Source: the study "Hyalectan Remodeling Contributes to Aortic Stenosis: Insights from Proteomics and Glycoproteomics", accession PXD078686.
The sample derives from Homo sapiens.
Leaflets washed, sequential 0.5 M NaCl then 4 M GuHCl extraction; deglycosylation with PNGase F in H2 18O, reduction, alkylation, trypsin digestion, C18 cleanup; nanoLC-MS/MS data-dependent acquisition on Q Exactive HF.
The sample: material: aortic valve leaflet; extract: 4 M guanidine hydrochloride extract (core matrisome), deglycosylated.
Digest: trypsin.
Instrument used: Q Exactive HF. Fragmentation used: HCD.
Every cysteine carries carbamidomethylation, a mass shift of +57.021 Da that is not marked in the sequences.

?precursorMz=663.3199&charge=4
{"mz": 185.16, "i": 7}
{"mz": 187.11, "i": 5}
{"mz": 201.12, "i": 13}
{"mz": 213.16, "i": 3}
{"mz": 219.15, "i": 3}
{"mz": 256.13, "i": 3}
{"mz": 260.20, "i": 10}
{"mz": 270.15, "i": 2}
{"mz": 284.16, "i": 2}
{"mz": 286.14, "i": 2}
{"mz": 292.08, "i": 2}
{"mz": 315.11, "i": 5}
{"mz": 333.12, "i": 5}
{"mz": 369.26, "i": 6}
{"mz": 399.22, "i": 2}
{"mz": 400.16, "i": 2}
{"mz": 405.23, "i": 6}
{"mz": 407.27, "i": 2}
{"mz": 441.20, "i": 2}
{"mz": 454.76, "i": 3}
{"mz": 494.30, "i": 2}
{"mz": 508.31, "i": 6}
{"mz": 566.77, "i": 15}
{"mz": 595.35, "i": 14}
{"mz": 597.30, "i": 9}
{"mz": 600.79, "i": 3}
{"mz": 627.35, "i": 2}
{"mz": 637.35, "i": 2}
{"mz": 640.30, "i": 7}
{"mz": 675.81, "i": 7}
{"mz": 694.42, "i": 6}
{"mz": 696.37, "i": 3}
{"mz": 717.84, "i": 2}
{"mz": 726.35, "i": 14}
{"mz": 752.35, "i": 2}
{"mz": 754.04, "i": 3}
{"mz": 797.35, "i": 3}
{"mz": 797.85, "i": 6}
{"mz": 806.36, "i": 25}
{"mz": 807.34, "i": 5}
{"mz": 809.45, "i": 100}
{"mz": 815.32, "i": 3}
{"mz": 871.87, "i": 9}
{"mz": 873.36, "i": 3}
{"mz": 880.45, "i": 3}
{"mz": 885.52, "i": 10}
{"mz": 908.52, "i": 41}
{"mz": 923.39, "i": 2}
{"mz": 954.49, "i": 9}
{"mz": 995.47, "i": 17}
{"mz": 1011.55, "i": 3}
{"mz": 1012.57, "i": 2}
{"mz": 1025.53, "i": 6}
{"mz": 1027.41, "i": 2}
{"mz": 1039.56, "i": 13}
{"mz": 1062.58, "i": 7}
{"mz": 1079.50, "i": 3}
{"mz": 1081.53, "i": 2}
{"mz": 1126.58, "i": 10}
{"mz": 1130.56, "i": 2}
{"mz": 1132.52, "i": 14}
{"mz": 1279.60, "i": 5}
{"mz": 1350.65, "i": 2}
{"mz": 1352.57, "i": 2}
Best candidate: LVRPEVDVMCTAFHDNEETFLK, 0.99
Mods: only the fixed ones | Chemical formula: C116H180N30O37S2 | Precursor error: -2.3 ppm | Bond coverage: 17 of 21 | Source protein: Albumin (ALB, P02768) | Location: 139-160 | Protein's organism: Homo sapiens | Precursor neutral mass: 2649.250 Da | Residues whose order the peaks leave open: L1-V2, P4-E5, N16-E17, L21-K22
Peak labels:
a2	185.16
b2	213.16
y2	260.20
internal MC	292.08
internal CTA-H2O	315.11
internal CTA	333.12
b3	369.26
internal FHD	400.16
b7²⁺	405.23
y3	407.27
internal PEVD	441.20
b8²⁺	454.76
y4	508.31
y9²⁺	566.77
b5	595.35
y5	637.35
y10²⁺	640.30
y11²⁺	675.81
b6	694.42
y12²⁺	726.35
y13-H2O²⁺	797.35
y13-NH3²⁺	797.85
y13²⁺	806.36
b7	809.45
y14²⁺	871.87
y7	880.45
b8	908.52
y8	995.47
b9	1039.56
y9	1132.52
y10	1279.60
y11	1350.65
Likely interfering peptide: TVTAM[+15.9949]DVVYALK (2+), giving b2 201.12, y4 494.30, y8 954.49, y9 1025.53, y10 1126.58